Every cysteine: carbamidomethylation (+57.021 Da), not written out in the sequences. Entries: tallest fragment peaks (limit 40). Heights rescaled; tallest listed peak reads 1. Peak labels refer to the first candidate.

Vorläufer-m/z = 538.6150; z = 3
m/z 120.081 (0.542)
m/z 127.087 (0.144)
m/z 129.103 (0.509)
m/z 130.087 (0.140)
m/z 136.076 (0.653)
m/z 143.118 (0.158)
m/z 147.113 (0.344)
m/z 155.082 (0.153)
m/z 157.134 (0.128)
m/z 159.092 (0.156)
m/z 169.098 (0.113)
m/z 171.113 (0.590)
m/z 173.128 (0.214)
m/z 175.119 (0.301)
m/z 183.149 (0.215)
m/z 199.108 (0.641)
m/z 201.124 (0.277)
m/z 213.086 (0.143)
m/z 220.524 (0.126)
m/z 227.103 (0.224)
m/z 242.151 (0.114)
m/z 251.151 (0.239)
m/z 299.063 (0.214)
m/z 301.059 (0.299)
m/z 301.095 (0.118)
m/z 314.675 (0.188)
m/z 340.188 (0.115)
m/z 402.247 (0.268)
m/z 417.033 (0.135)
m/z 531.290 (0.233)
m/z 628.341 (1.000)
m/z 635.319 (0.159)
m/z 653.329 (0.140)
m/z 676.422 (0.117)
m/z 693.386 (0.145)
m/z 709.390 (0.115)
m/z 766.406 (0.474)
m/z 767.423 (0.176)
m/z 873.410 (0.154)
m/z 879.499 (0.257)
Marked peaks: 175.119 [y1 +R], 402.247 [y3 +LN], 531.290 [y4 +E], 628.341 [y5 +P], 314.675 [y5^2], 251.151 [b2 +LH], 653.329 [b6], 873.410 [b8 +YG], 635.319 [b6-H2O], 340.188 [int LPE], 136.076 [Imm-Y]
Likeliest peptide: LHESSVYGLPELNR (prob. 0.99)
Modifications: none
Elemental formula: C71H112N20O23
Monoisotopic mass: 1612.8209 Da
Intensity explained: 33%
Observed mass: 1612.823 Da
Order not fixed by the main ion series: L1-H2, E3-V6, Y7-G8, L12-N13

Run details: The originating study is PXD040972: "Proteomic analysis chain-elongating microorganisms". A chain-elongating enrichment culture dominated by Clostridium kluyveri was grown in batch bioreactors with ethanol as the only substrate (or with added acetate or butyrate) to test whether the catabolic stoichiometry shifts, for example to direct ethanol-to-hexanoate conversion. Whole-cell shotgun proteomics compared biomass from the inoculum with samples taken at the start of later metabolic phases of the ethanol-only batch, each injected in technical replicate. The sample: organism: Clostridium kluyveri-dominated enrichment culture; material: cell pellet; medium: mineral medium. Protease: trypsin. Setup: Q Exactive, HCD.